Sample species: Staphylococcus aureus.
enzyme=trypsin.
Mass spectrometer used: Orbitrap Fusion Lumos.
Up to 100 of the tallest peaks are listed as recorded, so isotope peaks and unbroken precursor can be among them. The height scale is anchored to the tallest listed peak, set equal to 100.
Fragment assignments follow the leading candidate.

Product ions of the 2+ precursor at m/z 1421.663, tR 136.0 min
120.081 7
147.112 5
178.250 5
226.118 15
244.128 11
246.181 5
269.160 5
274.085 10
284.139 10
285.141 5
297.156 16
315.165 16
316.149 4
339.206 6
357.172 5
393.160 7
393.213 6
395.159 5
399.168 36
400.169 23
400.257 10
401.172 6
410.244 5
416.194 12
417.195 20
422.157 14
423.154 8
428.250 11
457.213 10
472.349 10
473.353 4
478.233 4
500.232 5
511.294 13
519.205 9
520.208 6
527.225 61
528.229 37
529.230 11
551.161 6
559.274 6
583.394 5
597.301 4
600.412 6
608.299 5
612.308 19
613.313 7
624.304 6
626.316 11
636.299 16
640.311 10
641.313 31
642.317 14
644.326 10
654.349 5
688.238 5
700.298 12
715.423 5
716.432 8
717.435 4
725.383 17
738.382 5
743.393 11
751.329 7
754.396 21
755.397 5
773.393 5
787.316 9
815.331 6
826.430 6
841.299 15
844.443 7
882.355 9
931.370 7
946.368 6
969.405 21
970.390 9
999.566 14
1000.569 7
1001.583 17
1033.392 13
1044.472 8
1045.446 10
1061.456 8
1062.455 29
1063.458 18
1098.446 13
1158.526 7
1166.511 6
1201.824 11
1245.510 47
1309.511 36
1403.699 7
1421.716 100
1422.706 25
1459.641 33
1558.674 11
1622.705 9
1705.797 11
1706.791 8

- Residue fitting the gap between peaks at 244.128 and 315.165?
  The match is alanine (A): gap 71.037, residue mass 71.037.

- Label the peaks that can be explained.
  120.081: imm(F), 147.112: y_1, 226.118: b_3-H2O, 244.128: b_3, 297.156: b_4-H2O, 315.165: b_4, 316.149: int. TDV, 393.213: y_3-CH4SO, 400.257: a_5, 410.244: b_5-H2O, 417.195: int. TDVT, 428.250: b_5, 457.213: y_3, 478.233: int. TTQF, 511.294: b_6-H2O, 626.316: b_7-H2O, 636.299: y_5-CH4SO, 644.326: b_7, 700.298: y_5, 725.383: b_8-H2O, 743.393: b_8, 751.329: y_6-CH4SO, 815.331: y_6, 826.430: b_9-H2O, 844.443: b_9, 946.368: y_7, 969.405: y_8-CH4SO, 1033.392: y_8, 1098.446: y_9-CH4SO, 1245.510: y_10-CH4SO, 1309.511: y_10, 1403.699: b_14-NH3, 1459.641: y_12-CH4SO, 1622.705: y_13

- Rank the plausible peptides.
  AATALTDVTTQFVTIFESMDNEYM(ox)K (99%)

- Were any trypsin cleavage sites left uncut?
  None.